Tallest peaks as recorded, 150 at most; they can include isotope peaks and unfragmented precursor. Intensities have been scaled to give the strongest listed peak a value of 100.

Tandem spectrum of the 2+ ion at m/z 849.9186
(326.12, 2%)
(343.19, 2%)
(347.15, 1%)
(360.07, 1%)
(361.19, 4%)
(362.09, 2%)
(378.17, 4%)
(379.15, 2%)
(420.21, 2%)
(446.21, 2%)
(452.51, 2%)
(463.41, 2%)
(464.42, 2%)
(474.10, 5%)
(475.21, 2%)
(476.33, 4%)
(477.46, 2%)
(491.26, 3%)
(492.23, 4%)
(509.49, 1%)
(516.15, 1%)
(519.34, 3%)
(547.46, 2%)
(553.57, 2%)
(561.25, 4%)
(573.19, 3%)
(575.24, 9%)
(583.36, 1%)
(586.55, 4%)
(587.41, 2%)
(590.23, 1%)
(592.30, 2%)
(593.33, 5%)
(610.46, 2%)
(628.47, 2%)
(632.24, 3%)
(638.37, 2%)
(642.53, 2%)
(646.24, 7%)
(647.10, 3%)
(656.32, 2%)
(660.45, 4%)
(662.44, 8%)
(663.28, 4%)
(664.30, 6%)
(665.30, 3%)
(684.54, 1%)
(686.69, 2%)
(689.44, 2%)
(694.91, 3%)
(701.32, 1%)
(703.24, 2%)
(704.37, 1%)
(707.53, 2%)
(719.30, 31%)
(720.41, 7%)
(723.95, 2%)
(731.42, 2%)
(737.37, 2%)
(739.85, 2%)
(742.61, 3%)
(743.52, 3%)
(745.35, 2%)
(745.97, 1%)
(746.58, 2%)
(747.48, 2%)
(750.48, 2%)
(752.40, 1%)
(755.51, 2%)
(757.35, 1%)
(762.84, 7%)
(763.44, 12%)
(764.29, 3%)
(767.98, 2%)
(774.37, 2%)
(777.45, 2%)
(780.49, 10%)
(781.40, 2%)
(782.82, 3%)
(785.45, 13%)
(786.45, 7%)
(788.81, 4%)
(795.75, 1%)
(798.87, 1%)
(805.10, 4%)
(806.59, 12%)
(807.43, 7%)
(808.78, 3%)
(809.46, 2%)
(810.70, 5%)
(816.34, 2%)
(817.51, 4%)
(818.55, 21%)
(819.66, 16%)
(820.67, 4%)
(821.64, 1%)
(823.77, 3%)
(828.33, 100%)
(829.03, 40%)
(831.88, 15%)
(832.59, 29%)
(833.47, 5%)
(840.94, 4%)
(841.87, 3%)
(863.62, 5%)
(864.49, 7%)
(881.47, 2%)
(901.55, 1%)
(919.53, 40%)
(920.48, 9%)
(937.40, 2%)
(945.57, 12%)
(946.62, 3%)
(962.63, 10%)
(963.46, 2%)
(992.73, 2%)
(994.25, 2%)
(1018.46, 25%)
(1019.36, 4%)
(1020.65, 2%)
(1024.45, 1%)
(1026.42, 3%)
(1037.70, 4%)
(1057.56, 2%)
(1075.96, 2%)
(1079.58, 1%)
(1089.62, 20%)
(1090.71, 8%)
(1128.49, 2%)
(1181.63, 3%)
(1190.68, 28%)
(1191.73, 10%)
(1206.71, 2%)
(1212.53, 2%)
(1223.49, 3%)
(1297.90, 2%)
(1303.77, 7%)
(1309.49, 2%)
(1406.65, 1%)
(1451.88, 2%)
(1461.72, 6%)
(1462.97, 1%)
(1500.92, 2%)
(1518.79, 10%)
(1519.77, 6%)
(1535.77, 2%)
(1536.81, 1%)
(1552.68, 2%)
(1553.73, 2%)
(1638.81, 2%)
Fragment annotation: 476.33 is y(4) | 662.44 is y(6) | 719.30 is y(7) | 818.55 is y(8) | 919.53 is y(9) | 1018.46 is y(10) | 1089.62 is y(11) | 1190.68 is y(12) | 1303.77 is y(13) | 731.42 is y(15)(2+) | 1518.79 is y(16) | 780.49 is b(8) | 881.47 is b(9) | 1037.70 is b(11) | 1500.92 is y(16)-H2O | 378.17 is b(4)-H2O | 491.26 is b(5)-H2O | 592.30 is b(6)-H2O | 763.44 is b(8)-NH3 | 962.63 is b(10)-H2O | 477.46 is y(4)+i | 663.28 is y(6)+i | 720.41 is y(7)+i | 764.29 is b(8)-NH3+i | 781.40 is b(8)+i | 920.48 is y(9)+i | 963.46 is b(10)-H2O+i | 1019.36 is y(10)+i | 1090.71 is y(11)+i | 1191.73 is y(12)+i | 1519.77 is y(16)+i
First choice: (carb)-HGGTITAVTVGGEEAEK, 0.85
Monoisotopic mass: 1697.8220 Da; Precursor error: +0.4 ppm; Share of listed intensity explained: 36%; Cleavages seen: 11 of 16; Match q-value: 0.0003; Protein: Electron transfer flavoprotein subunit beta (etfB, P94550); Order taken from the database: G3-T4, G12-E13, E14-K17

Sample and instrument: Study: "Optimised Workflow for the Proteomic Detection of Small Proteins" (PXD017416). This one is from Bacillus subtilis subsp. subtilis str. 168. Sample details: strain: 168 trp+; material: cells; extract: Lys-C digest; method: LTQ Orbitrap Elite, CID. These are CID spectra. Fragment tolerance: 0.5 m/z.